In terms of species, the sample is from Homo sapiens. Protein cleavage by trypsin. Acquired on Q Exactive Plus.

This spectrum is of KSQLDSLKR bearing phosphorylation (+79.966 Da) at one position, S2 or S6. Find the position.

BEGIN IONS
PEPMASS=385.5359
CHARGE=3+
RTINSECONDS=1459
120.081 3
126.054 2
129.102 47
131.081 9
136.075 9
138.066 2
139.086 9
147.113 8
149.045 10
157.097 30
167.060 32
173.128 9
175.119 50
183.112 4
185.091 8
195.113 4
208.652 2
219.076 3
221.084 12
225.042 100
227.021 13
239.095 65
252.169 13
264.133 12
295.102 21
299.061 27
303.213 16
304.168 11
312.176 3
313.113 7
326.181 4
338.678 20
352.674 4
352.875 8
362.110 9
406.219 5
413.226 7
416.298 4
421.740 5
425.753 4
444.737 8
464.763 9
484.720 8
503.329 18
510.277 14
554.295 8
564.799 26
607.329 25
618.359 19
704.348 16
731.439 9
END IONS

Ion evidence (y4++ at 252.169, y4 at 503.329 and y5 at 618.359) fits S2, not S6. The answer is S2, corresponding to KS[Phospho]QLDSLKR.

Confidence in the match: firm
Ion assignments: 175.12 [y1]; 303.21 [y2]; 416.30 [y3]; 208.65 [y3++]; 503.33 [y4]; 252.17 [y4++]; 618.36 [y5]; 731.44 [y6]; 421.74 [y7-NH3++]; 464.76 [y8-H3PO4++]; 326.18 [b3-H3PO4]; 554.30 [b5-H3PO4]; 352.88 [precursor-H3PO4+++]